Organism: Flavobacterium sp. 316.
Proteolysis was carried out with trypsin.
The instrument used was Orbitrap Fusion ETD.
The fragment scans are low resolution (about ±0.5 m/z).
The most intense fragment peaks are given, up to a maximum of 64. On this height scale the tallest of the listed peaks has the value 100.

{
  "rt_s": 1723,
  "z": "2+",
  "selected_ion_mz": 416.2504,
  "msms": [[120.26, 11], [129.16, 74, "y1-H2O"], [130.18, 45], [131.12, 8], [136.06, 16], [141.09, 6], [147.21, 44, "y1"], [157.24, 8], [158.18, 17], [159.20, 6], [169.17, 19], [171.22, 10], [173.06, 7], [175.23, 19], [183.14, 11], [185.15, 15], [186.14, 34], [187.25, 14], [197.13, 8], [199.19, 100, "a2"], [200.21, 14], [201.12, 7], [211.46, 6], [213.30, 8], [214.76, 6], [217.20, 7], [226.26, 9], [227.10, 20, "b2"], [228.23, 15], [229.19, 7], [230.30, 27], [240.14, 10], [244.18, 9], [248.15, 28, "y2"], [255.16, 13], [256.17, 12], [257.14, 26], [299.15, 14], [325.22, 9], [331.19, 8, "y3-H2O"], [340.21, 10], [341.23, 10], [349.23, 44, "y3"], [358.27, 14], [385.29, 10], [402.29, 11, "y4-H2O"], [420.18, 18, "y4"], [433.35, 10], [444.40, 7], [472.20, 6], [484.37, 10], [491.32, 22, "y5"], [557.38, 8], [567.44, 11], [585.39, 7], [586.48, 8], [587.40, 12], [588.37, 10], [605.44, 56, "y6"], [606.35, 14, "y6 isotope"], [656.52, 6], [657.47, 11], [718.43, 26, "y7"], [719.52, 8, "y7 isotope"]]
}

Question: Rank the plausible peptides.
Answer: ILNAATTK
Confidence: 99%

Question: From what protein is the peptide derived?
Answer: DUF4270 domain-containing protein (BB050_01756, A0AAC9CZ60, Flavobacterium anhuiense), residues 234 to 241 (not unique: other genes encoding it, 1).

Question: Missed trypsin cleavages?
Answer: Missed cleavages: none.

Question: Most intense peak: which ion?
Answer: Ion a2 is the peak at m/z 199.19: the first 2 residues (IL), charge 1+, minus CO.

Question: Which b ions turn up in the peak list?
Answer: b2.